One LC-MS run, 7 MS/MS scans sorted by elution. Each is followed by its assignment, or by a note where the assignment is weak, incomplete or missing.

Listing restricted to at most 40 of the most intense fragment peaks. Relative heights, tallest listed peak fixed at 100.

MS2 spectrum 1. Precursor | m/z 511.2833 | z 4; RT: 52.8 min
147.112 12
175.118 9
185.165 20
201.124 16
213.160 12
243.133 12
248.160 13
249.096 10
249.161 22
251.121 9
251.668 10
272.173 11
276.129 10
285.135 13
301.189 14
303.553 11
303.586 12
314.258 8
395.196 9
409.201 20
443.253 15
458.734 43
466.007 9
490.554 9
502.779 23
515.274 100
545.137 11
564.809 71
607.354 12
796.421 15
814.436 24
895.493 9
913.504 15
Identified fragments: 175.118 is y1, 185.165 is int VL-CO, 201.124 is int VT, 213.160 is int VL, 409.201 is y7++, 458.734 is y8++, 515.274 is y9++, 564.809 is y10++, 796.421 is b8-H2O, 814.436 is b8, 895.493 is b9-H2O, 913.504 is b9
Call: EGLKVTDAVVLVDREQGGR via the M+1 peak
Assignment confidence: 0.90
Formula: C86H149N27O30 | Calculated monoisotopic mass: 2040.0964 Da | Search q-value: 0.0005

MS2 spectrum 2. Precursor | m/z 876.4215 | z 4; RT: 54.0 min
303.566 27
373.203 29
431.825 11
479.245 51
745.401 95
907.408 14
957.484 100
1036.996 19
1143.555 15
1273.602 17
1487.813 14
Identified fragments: 373.203 is y6++, 479.245 is y8++, 745.401 is y6, 957.484 is y8, 1143.555 is y10
Call: GSASVFIPHVTENYKAPSDAASEDAPDPVC[Propionamide]TVR via the M+1 peak
Assignment confidence: 0.45
Competing matches: GSASVFIPHVTEN[Deamidated]YKAPSDAASEDAPDPVC[Propionamide]TVR, 0.15; something unlisted, 0.40
Deamidation and a 13C precursor both add about 1 Da.

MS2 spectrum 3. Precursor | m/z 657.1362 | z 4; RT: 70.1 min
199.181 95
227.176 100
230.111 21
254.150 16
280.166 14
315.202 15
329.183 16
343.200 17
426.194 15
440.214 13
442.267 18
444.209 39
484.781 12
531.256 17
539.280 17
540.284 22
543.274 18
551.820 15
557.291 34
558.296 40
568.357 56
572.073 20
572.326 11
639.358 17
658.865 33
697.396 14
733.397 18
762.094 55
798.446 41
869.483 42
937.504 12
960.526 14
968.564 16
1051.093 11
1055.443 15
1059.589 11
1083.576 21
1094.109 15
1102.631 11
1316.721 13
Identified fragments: 199.181 is a2, 227.176 is b2, 315.202 is y3, 484.781 is y9++, 568.357 is y5, 697.396 is y6, 762.094 is y21+++, 798.446 is y7, 869.483 is y8, 937.504 is y17++, 1083.576 is y10, 1094.109 is y20++
Call: LLLPSLISSRVYVVDVATEPRAPK via the M+2 peak
Assignment confidence: 0.90
Formula: C120H203N31O34 | Calculated monoisotopic mass: 2622.5109 Da | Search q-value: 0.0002

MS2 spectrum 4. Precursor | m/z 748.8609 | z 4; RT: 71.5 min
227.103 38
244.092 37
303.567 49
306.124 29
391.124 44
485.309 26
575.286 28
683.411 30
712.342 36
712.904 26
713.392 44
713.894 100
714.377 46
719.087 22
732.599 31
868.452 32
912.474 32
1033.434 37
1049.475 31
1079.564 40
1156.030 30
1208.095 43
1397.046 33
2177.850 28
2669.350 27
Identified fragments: 244.092 is b2, 391.124 is b3, 575.286 is y6, 712.342 is y7, 712.904 is y13++, 868.452 is y16++
Call: DQM[Oxidation]WYEDALSSSHPIILYLHGNAGTR via the M+2 peak
Assignment confidence: 0.60
Competing matches: something unlisted, 0.40

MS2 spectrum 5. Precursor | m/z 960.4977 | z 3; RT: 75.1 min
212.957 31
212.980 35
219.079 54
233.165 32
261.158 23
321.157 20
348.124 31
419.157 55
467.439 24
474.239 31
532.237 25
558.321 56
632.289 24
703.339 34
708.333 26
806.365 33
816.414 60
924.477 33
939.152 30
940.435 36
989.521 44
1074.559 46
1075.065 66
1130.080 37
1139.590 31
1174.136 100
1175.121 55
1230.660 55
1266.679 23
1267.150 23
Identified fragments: 219.079 is b2, 348.124 is b3, 419.157 is b4, 474.239 is y4, 532.237 is b5, 632.289 is y6, 703.339 is y7, 816.414 is y8, 924.477 is y18-NH3++, 989.521 is y19++, 1074.559 is y21++, 1075.065 is y21++ isotope, 1130.080 is y22-NH3++, 1174.136 is y23++, 1230.660 is y24++
Call: M[Oxidation]AEAIAQGLIQAGKVEAEHVLASAPSDR via the M+1 peak
Assignment confidence: 0.90
Formula: C122H204N36O42S | Calculated monoisotopic mass: 2877.4655 Da | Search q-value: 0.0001

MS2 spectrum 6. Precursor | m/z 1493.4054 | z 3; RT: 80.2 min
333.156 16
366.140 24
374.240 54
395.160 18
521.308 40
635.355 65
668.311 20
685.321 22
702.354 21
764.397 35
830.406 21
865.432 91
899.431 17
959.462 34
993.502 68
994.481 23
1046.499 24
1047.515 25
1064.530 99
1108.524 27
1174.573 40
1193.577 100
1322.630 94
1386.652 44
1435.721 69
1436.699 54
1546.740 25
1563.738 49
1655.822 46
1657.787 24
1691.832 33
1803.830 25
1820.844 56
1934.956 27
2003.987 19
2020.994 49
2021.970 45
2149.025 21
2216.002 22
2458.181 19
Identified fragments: 333.156 is b3, 374.240 is y3, 521.308 is y4, 635.355 is y5, 685.321 is b6-NH3, 702.354 is b6, 764.397 is y6, 830.406 is b7, 865.432 is y7, 959.462 is b8, 993.502 is y8, 1046.499 is b9, 1047.515 is y9-NH3, 1064.530 is y9, 1108.524 is b21++, 1174.573 is b10, 1193.577 is y10, 1322.630 is y11, 1386.652 is b12, 1435.721 is y12, 1546.740 is y13-NH3, 1563.738 is y13, 1655.822 is b15, 1691.832 is y14, 1803.830 is y15-NH3, 1820.844 is y15, 2003.987 is y17-NH3, 2020.994 is y17, 2149.025 is y18, 2216.002 is b21
Call: FQGLQQQESKPDGLVADSSAELQSLEQQLEEAQTENFNIK via the M+1 peak
Assignment confidence: 0.90
Formula: C191H302N52O72 | Calculated monoisotopic mass: 4476.1569 Da | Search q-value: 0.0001

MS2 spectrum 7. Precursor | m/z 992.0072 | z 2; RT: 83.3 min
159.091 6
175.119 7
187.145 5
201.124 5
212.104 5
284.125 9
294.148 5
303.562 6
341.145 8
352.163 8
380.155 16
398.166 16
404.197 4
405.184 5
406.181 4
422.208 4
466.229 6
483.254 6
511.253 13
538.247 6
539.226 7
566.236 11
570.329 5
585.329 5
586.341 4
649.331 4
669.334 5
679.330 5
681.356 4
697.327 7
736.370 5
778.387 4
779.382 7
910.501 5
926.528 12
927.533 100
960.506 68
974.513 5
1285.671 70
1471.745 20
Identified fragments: 159.091 is imm W, 175.119 is y1, 212.104 is b3, 284.125 is int PAD, 341.145 is int GPAD, 380.155 is b5-H2O, 398.166 is b5, 483.254 is a6, 511.253 is b6, 669.334 is a7, 697.327 is b7, 736.370 is y12++, 960.506 is y8, 1285.671 is y11, 1471.745 is y12
Call: GGPADIWPLDPLNGAWFR via the M+1 peak
Assignment confidence: 0.90
Formula: C94H132N24O24 | Calculated monoisotopic mass: 1980.9846 Da | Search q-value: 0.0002

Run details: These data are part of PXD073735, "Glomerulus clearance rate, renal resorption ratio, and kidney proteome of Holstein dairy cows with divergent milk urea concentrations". Derived from Bos taurus. Sample conditions: strain: German Holstein; material: kidney cortex and medulla; medium: total mixed ration, 15% crude protein. Proteins were digested with trypsin. MS instrument: Q Exactive HF.